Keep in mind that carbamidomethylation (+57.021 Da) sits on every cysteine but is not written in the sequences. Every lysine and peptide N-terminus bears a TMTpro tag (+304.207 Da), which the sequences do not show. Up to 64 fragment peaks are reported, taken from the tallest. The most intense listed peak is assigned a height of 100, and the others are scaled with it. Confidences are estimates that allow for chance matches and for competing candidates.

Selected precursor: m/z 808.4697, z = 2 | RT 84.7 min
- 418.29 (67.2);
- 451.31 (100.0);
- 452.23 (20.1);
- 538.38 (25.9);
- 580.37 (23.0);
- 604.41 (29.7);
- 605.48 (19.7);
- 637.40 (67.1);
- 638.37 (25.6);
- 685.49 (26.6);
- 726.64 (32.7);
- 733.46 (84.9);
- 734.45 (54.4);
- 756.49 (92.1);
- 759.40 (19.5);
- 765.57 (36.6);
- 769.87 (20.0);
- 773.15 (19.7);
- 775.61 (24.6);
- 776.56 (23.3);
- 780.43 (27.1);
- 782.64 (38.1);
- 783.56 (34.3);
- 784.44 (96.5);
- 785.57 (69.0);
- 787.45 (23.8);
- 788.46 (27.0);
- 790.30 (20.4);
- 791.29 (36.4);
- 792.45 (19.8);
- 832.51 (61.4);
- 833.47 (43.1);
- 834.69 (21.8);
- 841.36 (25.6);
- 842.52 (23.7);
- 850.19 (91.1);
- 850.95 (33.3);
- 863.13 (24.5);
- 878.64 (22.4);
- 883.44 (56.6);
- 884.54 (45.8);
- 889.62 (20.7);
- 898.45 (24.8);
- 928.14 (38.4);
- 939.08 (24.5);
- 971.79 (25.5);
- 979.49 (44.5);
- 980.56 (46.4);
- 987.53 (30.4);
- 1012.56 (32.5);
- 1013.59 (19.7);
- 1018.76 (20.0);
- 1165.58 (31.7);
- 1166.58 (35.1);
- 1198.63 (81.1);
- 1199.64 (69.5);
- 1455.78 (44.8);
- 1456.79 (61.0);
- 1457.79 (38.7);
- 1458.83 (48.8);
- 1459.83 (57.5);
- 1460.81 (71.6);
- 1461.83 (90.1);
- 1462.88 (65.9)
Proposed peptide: LWEVFGEK
Confidence: 99%
Modifications: only the fixed ones
Elemental formula: C65[13C]14H120N12[15N]4O19
Monoisotopic mass: 1614.9267 Da
Precursor mass error: -1.1 ppm
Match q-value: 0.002
Protein match: Autophagy-related protein 16-1 (ATG16L1, Q676U5)
Location: 348-355
Explained peaks: 451.31 is y1, 580.37 is y2, 637.40 is y3, 784.44 is y4, 883.44 is y5, 1012.56 is y6, 1198.63 is y7, 418.29 is b1, 604.41 is b2, 733.46 is b3, 832.51 is b4, 979.49 is b5, 1165.58 is b7, 452.23 is y1 M+1, 638.37 is y3 M+1, 1013.59 is y6 M+1, 1199.64 is y7 M+1

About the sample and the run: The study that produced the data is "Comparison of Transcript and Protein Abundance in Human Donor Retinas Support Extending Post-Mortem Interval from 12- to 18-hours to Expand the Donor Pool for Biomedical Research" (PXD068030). Organism(s): Homo sapiens. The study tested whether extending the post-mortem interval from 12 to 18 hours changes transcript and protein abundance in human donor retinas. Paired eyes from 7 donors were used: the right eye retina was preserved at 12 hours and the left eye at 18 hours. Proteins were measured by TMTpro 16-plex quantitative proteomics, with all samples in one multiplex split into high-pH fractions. Recorded for this sample: material: retina (macular punch inferior to fovea); mixed in multiplex: post-mortem interval 12 h and 18 h, 7 donors; fraction: high pH fraction 33% acetonitrile. Digestion of the proteins employed trypsin. Fragmentation by CID; spectra measured on Orbitrap Eclipse. Fragments were measured at unit resolution, so match them within 0.5 m/z.